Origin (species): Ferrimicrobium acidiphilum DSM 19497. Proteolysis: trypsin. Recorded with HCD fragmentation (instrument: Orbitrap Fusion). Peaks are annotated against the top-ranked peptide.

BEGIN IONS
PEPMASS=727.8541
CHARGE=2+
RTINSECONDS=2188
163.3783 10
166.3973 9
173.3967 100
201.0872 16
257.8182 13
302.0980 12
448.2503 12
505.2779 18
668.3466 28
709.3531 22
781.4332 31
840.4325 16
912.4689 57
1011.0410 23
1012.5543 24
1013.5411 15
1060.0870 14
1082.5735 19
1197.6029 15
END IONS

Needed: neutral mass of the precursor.
The neutral mass is 1453.694 Da, from (m/z − 1.00728) × 2.

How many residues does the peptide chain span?
14 residues in total.

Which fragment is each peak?
  448.2503 y4
  505.2779 y5 +G
  668.3466 y6 +Y
  781.4332 y7 +L
  912.4689 y8 +M
  1082.5735 y10 +GL
  1197.6029 y11 +D
  302.0980 int(GED)

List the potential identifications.
AGEDGLMLYGMVAK (prob. 0.99)

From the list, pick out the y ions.
y4, y5, y6, y7, y8, y10 and y11.

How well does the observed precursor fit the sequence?
Against the calculated m/z of 727.8545, the error is -0.6 ppm.